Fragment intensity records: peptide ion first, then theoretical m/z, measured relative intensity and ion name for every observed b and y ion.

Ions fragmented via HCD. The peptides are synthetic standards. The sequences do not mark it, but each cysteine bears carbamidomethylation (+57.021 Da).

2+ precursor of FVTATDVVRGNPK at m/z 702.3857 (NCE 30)
<pre>
147.113  270 <y1>
244.166  370 <y2>
247.144  430 <b2>
348.192  180 <b3>
415.230  140 <y4>
528.793  100 <y10++>
579.317  999 <y11++>
628.852  90 <y12++>
629.333  160 <b12++>
670.399  300 <y6>
769.468  190 <y7>
884.495  330 <y8>
985.543  430 <y9>
1056.580  260 <y10>
1157.627  869 <y11>
1160.606  350 <b11>
</pre>

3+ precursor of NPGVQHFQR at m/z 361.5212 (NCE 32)
<pre>
175.119  290 <y1>
212.103  30 <b2>
225.627  50 <y3++>
269.124  30 <b3>
294.156  300 <y4++>
303.178  410 <y2>
358.185  70 <y5++>
390.693  30 <b7++>
407.720  120 <y6++>
436.230  230 <y7++>
450.246  999 <y3>
484.757  40 <y8++>
587.305  430 <y4>
715.363  220 <y5>
814.432  20 <y6>
871.453  60 <y7>
</pre>

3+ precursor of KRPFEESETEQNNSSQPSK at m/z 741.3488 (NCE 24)
<pre>
285.203  133 <b2>
331.198  866 <y3>
495.236  266 <y9++>
546.288  133 <y5>
552.770  133 <b9++>
617.291  533 <b10++>
633.320  200 <y6>
681.320  400 <b11++>
738.342  333 <b12++>
747.363  200 <y7>
795.363  200 <b13++>
838.879  133 <b14++>
861.406  333 <y8>
882.395  133 <b15++>
946.424  999 <b16++>
989.465  266 <y9>
1118.507  200 <y10>
1219.555  133 <y11>
1361.633  67 <b11>
</pre>